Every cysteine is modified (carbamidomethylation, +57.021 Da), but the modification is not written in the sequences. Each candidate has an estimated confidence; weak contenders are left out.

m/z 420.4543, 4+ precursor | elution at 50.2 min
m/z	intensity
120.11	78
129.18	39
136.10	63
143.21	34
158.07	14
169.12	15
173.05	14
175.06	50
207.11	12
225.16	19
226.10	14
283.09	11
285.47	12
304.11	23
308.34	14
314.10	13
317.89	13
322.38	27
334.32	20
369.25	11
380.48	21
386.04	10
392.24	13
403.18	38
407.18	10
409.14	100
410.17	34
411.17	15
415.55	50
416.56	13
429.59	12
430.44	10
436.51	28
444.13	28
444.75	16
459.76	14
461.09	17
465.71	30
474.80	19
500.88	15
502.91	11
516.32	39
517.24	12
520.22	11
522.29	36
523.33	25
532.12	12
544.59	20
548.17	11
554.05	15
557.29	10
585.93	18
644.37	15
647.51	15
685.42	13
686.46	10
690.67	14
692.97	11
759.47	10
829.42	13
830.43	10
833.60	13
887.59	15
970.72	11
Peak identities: 175.06: y1 +R, 409.14: y3 +SF, 522.29: y4 +I, 685.42: y5 +Y, 554.05: y8++ +HHF, 444.13: b5, 158.07: y1-NH3, 304.11: y2-H2O, 120.11: Imm-F, 136.10: Imm-Y, 410.17: y3 isotope
Proposed sequence: EGLSGEHHFYISFR [confident]
Mass error: -1.1 ppm
Cleavages seen: 6 of 13
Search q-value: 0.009
Observed mass: 1677.788 Da
Residues the ladder does not order: E1-G5, H7-F9, S12-F13

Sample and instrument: Organism: Methylorubrum extorquens PA1. Conditions of this sample: strain: PA1; material: bacterial cells. Enzymatic digestion was performed using trypsin. Instrument: Orbitrap Fusion; fragmentation: HCD. MS2 resolution: low (0.5 m/z tolerance).